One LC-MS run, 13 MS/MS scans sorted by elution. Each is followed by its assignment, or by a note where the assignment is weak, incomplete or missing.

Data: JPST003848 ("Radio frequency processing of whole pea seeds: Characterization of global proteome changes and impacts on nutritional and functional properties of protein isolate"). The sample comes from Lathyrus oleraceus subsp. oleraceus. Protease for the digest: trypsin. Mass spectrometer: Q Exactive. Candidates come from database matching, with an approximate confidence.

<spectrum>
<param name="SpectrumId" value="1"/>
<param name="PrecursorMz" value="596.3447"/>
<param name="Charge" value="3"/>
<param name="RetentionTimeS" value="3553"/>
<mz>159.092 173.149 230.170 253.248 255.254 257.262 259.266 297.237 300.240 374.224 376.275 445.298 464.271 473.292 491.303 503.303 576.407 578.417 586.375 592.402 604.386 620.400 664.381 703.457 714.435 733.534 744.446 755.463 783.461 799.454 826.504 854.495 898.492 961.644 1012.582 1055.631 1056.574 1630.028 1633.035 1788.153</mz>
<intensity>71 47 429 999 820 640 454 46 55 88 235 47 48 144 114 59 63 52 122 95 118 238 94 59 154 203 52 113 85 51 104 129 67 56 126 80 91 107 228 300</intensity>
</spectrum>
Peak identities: y(1) (376.28) | y(2) (491.30) | y(3) (604.39) | y(4) (703.46) | b(2) (464.27) | b(3) (664.38) | b(5) (898.49) | y(2)-H2O (473.29) | y(3)-H2O (586.38) | Imm-W (159.09) | intact tag (230.17)
Possible identities:
#1 (+229.16)-SFK(+72.02)YAWVLDK(+229.16), probability 0.75
Neutral mass: 1786.012 Da

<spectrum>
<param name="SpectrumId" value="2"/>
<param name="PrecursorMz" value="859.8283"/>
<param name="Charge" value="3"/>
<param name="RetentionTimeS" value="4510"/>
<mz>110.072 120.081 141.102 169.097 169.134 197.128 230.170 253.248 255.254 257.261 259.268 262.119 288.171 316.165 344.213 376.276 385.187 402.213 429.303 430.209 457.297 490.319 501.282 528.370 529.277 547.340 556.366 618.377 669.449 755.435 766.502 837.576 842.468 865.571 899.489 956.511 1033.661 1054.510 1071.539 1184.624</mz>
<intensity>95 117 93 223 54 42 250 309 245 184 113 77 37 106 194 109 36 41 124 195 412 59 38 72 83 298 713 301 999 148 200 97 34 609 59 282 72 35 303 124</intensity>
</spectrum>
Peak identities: y(1) (376.28) | y(2) (490.32) | y(3) (547.34) | y(4) (618.38) | y(5) (755.44) | y(6) (842.47) | y(7) (899.49) | y(8) (956.51) | y(9) (1071.54) | y(10) (1184.62) | b(1) (344.21) | b(2) (457.30) | b(3) (556.37) | b(4) (669.45) | b(5) (766.50) | b(6) (865.57) | b(8) (1033.66) | y(9)-NH3 (1054.51) | a(2) (429.30) | a(3) (528.37) | a(6) (837.58) | int PA-CO (141.10) | int PA (169.10) | int PV-CO (169.13) | int PV (197.13) | int FN (262.12) | int PAF (316.17) | int PAFN (430.21) | int PAFNV (529.28) | Imm-H (110.07) | Imm-F (120.08) | intact tag (230.17)
Possible identities:
#1 (+229.16)-NLVLPVPAFNVIN(+0.98)GGSHAGNK(+229.16), probability 0.99
Formula: C111[13C]8H191N29[15N]2O32
Calculated mass: 2576.4481 Da
Backbone bonds with an ion: 17 of 20
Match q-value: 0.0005
Protein: phosphopyruvate hydratase (KIW84_031434, A0A9D4XT24)
Taxon: Pisum sativum
Neutral mass: 2576.463 Da

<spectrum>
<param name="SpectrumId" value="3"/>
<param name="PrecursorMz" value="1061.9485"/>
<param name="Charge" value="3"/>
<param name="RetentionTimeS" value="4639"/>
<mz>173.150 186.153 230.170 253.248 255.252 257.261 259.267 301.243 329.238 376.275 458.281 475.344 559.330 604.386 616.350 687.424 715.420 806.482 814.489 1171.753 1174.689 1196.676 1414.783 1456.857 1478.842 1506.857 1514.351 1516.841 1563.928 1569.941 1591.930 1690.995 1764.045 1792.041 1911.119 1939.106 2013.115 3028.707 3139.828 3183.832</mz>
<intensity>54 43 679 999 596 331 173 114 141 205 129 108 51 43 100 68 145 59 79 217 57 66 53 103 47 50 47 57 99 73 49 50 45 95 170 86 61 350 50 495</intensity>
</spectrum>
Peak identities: none
Possible identities: no confident match
Neutral mass: 3182.824 Da

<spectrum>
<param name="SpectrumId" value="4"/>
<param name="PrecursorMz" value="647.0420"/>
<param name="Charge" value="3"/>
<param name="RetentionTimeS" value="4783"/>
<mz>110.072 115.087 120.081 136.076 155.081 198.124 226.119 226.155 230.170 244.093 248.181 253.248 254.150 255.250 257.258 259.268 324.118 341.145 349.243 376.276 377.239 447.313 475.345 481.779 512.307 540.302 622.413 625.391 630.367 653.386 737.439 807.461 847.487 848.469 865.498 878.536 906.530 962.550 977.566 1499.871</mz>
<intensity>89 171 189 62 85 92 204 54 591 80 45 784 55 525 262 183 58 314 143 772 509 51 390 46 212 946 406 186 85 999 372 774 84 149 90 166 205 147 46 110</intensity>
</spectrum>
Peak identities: y(1) (376.28) | y(2) (475.35) | y(3) (622.41) | y(4) (737.44) | y(5) (865.50) | y(6) (962.55) | y(6)++ (481.78) | b(1) (377.24) | b(2) (540.30) | b(3) (653.39) | b(5) (807.46) | b(6) (906.53) | b(7) (977.57) | y(5)-H2O (847.49) | y(5)-NH3 (848.47) | a(1) (349.24) | a(2) (512.31) | a(3) (625.39) | a(6) (878.54) | int PG (155.08) | int PQ-CO (198.12) | int PQ (226.12) | int QD (244.09) | int PGV (254.15) | int PQD (341.15) | Imm-F (120.08) | Imm-Y (136.08) | intact tag (230.17)
Possible identities:
#1 (+229.16)-FYLPGVAPQDFVK(+229.16), probability 0.99
Formula: C89[13C]8H145N17[15N]2O22
Calculated mass: 1938.1021 Da
Backbone bonds with an ion: 11 of 12
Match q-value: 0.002
Protein: Transmembrane 9 superfamily member (KIW84_051133, A0A9D5AD52)
Taxon: Pisum sativum
Neutral mass: 1938.104 Da

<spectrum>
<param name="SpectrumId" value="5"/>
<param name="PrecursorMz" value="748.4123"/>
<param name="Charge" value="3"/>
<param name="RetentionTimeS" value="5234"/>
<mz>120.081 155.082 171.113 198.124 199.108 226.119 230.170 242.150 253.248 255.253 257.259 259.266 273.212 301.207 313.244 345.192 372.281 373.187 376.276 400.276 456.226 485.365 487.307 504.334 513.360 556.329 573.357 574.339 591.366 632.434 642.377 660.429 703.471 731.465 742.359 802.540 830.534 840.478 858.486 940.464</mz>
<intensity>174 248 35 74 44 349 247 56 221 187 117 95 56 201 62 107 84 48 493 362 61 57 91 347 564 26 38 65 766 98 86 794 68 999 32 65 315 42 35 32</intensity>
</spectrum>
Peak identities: y(1) (376.28) | y(2) (504.33) | y(3) (591.37) | y(4) (742.36) | y(6) (940.46) | b(1) (301.21) | b(2) (400.28) | b(3) (513.36) | b(4) (660.43) | b(5) (731.47) | b(6) (830.53) | y(2)-NH3 (487.31) | y(3)-H2O (573.36) | y(3)-NH3 (574.34) | a(1) (273.21) | a(2) (372.28) | a(3) (485.37) | a(4) (632.43) | a(5) (703.47) | a(6) (802.54) | int PG (155.08) | int AV (171.11) | int TP (199.11) | int PGA (226.12) | int PGAF (373.19) | Imm-F (120.08) | intact tag (230.17)
Possible identities:
#1 [+229.1629]-AVLFAVPGAFTPTC[+47.9847]SQK[+229.1629], probability 0.40
Neutral mass: 2242.215 Da

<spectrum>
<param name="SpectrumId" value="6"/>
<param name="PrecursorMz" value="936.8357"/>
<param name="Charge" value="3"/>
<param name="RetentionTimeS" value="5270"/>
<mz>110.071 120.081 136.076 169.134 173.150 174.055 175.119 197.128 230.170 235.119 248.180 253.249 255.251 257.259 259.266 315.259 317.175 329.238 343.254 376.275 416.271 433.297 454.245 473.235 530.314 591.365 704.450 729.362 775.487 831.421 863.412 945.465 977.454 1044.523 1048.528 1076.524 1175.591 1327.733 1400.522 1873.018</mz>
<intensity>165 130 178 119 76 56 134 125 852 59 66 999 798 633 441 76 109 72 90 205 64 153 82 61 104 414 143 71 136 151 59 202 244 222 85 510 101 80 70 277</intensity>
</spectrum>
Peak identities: y(1) (376.28) | y(2) (433.30) | y(4) (591.37) | y(5) (704.45) | y(6) (775.49) | b(1) (329.24) | b(2) (416.27) | b(3) (530.31) | b(5) (863.41) | b(6) (977.45) | b(7) (1076.52) | b(8) (1175.59) | a(7) (1048.53) | int PVWA (454.25) | Imm-Y (136.08) | intact tag (230.17)
Possible identities:
#1 (+229.16)-VSNW(+31.99)DNVVLAYEPVWAIGTGK(+229.16), probability 0.35
#2 (+229.16)-VSNWDNVVLAYEPVW(+31.99)AIGTGK(+229.16), probability 0.25
Neutral mass: 2807.485 Da

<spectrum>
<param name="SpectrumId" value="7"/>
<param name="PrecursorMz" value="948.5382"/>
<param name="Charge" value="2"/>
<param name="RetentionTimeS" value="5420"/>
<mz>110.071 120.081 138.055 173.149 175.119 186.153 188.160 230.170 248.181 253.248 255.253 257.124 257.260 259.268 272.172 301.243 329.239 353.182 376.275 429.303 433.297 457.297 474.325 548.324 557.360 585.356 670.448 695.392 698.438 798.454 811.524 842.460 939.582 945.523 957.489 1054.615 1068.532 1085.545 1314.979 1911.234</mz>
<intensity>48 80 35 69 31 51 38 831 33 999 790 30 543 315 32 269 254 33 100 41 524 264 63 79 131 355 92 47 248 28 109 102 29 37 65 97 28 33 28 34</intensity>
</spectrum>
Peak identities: y(1) (376.28) | y(2) (433.30) | y(3) (548.32) | y(4) (695.39) | y(5) (842.46) | y(6) (957.49) | y(7) (1085.55) | b(1) (329.24) | b(2) (457.30) | b(3) (585.36) | b(4) (698.44) | b(5) (811.52) | b(6) (939.58) | b(7) (1054.62) | a(1) (301.24) | a(2) (429.30) | a(3) (557.36) | a(4) (670.45) | int QQ (257.12) | Imm-F (120.08) | intact tag (230.17)
Possible identities:
#1 (+229.16)-VQQLLQDFFN(+0.98)GK(+229.16), probability 0.99
Formula: C82[13C]8H140N18[15N]2O24
Calculated mass: 1895.0558 Da
Backbone bonds with an ion: 11 of 11
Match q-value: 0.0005
Neutral mass: 1895.062 Da

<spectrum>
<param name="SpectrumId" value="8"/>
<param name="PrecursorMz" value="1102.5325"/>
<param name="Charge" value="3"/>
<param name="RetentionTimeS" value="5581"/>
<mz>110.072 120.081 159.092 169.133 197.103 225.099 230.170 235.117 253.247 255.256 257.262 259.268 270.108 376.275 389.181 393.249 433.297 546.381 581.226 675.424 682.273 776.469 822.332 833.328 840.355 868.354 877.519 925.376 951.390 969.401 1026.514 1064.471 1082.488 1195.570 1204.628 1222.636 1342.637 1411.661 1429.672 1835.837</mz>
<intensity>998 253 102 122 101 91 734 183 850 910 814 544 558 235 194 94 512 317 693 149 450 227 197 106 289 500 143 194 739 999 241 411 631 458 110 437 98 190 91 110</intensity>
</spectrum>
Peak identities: y(1) (376.28) | y(2) (433.30) | y(3) (546.38) | y(4) (675.42) | y(5) (776.47) | y(6) (877.52) | y(7) (1026.51) | y(9) (1222.64) | b(3) (581.23) | b(4) (682.27) | b(5) (868.35) | b(6) (969.40) | b(7) (1082.49) | b(8) (1195.57) | b(9) (1342.64) | b(10) (1429.67) | b(14) (1835.84) | y(9)-H2O (1204.63) | b(6)-H2O (951.39) | b(7)-H2O (1064.47) | b(10)-H2O (1411.66) | a(5) (840.36) | int SH-CO (197.10) | int SH (225.10) | int HP (235.12) | int PGD (270.11) | int TWT (389.18) | Imm-H (110.07) | Imm-F (120.08) | Imm-W (159.09) | intact tag (230.17)
Possible identities:
#1 [+229.1629]-C[+45.9877]SDTWTILFSHPGDFTPVC[+45.9877]TTELGK[+229.1629], probability 0.90
Protein: thioredoxin-dependent peroxiredoxin (KIW84_072235, A0A9D4ZWX1)
Taxon: Pisum sativum
Neutral mass: 3304.576 Da

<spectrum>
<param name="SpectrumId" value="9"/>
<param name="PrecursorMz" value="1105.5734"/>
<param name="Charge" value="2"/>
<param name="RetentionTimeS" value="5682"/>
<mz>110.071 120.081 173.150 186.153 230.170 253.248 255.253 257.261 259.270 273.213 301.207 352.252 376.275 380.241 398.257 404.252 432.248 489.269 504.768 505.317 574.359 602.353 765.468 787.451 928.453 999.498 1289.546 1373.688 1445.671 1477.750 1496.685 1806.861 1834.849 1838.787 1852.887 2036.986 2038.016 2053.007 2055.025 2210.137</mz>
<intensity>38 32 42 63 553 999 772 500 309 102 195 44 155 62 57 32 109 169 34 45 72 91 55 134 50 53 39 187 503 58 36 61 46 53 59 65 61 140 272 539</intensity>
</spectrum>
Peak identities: y(1) (376.28) | y(2) (505.32) | y(4) (765.47) | y(10) (1477.75) | b(1) (301.21) | b(2) (432.25) | b(3) (489.27) | b(4) (602.35) | b(11) (1445.67) | y(6)-NH3 (999.50) | a(1) (273.21) | a(2) (404.25) | a(4) (574.36) | precursor (2210.14) | Imm-F (120.08) | intact tag (230.17)
Possible identities:
#1 (+229.16)-AMGIMNSFINDIFEK(+229.16) with a sodium ion in place of a proton (+21.982 Da); the site is not settled, probability 0.90
Neutral mass: 2209.132 Da

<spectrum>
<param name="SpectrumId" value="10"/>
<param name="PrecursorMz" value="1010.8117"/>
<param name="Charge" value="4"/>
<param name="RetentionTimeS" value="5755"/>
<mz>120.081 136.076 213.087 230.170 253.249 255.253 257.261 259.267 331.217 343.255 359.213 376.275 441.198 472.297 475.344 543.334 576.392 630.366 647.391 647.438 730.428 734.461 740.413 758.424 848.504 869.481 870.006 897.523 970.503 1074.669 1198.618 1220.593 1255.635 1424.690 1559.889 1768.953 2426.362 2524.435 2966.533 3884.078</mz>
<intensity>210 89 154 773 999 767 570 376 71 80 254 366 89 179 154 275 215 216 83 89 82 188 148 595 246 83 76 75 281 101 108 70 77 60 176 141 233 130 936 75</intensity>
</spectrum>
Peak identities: y(1) (376.28) | y(2) (475.34) | y(3) (576.39) | y(5) (734.46) | y(6) (848.50) | y(8) (1074.67) | b(1) (359.21) | b(2) (472.30) | b(3) (543.33) | b(4) (630.37) | b(5) (758.42) | b(7) (970.50) | b(9) (1220.59) | b(11) (1424.69) | b(24) (2966.53) | b(5)-H2O (740.41) | a(1) (331.22) | a(5) (730.43) | int PD (213.09) | Imm-F (120.08) | intact tag (230.17)
Possible identities:
#1 (+229.16)-ELASQPDIDGFLVGGASLK(+229.16)PEFVDIINSATVK(+229.16) + a sodium ion in place of a proton (+21.982 Da) (site open), probability 0.40
Neutral mass: 4039.218 Da

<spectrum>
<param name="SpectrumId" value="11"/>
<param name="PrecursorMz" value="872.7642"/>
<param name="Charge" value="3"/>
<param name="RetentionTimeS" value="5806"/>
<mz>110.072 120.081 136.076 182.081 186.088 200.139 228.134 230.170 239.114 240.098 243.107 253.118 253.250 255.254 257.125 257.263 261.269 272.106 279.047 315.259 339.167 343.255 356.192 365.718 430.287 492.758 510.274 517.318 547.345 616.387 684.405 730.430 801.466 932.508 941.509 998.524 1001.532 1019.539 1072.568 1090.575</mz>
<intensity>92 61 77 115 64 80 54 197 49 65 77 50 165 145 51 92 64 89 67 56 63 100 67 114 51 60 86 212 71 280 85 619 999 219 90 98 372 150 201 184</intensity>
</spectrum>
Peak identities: y(1) (182.08) | y(2) (253.12) | b(1) (343.26) | b(2) (430.29) | b(3) (517.32) | b(4) (616.39) | b(5) (730.43) | b(6) (801.47) | b(7) (932.51) | b(8) (1019.54) | b(9) (1090.58) | b(8)-H2O (1001.53) | b(9)-H2O (1072.57) | a(1) (315.26) | int NA (186.09) | int NI-CO (200.14) | int NI (228.13) | int GAN (243.11) | int QQ (257.13) | int C[+45.9877]E (279.05) | int NIQ (356.19) | Imm-Y (136.08) | intact tag (230.17)
Possible identities:
#1 [+229.1629]-ISSVNAMSALC[+45.9877]EATGANIQQVAY, probability 0.90
Protein: UDP-glucose 6-dehydrogenase (KIW84_036069, A0A9D4Y3M5)
Taxon: Pisum sativum
Neutral mass: 2615.271 Da

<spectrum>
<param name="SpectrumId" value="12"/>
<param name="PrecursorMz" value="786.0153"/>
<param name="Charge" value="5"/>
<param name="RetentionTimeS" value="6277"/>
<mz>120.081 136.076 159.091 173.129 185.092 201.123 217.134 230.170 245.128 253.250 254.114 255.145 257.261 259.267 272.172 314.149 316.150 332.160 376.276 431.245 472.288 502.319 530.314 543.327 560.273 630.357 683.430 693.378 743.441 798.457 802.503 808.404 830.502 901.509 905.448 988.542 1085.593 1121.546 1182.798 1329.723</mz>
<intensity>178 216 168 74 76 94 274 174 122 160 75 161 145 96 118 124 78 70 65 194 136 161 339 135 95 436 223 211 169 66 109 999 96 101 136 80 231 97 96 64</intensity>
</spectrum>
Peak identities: y(2) (272.17) | y(4) (472.29) | y(5) (543.33) | y(6) (630.36) | y(7) (743.44) | y(9) (901.51) | y(10) (988.54) | y(11) (1085.59) | y(13) (1329.72) | b(2) (431.25) | b(3) (530.31) | b(4) (693.38) | b(5) (808.40) | y(2)-NH3 (255.15) | b(8)-H2O (1121.55) | a(3) (502.32) | int SL-CO (173.13) | int PS (185.09) | int SL (201.12) | int PF-CO (217.13) | int PF (245.13) | int PFS-H2O (314.15) | int SLD (316.15) | int PFS (332.16) | int PFSLD (560.27) | int DPLK(+229.16) (683.43) | int PLK(+229.16)DF (830.50) | Imm-F (120.08) | Imm-Y (136.08) | Imm-W (159.09) | intact tag (230.17)
Possible identities:
#1 (+229.16)-SNVYDPFSLDVWDPLK(+229.16)DFPFPSSALSASLPR, probability 0.40
Neutral mass: 3925.040 Da

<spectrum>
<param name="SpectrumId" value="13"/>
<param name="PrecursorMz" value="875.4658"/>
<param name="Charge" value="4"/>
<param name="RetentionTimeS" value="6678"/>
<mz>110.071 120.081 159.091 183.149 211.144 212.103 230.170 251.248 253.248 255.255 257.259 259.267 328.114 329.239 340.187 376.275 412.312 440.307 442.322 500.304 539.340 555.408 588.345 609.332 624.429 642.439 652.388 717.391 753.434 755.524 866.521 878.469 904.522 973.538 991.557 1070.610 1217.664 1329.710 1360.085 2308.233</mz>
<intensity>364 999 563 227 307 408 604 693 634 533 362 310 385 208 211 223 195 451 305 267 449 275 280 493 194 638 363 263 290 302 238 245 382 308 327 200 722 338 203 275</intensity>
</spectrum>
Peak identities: y(1) (376.28) | y(2) (539.34) | y(5) (878.47) | y(8) (1217.66) | y(8)++ (609.33) | b(1) (329.24) | b(2) (442.32) | b(3) (555.41) | b(4) (642.44) | b(5) (755.52) | b(6) (904.52) | b(7) (991.56) | b(4)-H2O (624.43) | b(7)-H2O (973.54) | int DPN[+0.9840] (328.11) | int PEI (340.19) | Imm-H (110.07) | intact tag (230.17)
Possible identities:
#1 [+229.1629]-VLLSIC[+45.9877]SLLTDPN[+0.9840]PDDPLVPEIAHMYK[+229.1629], probability 0.50
#2 [+229.1629]-VLLSIC[+45.9877]SLLTDPNPDDPLVPEIAHMYK[+229.1629] isolated at M+1, probability 0.40
Neutral mass: 3497.834 Da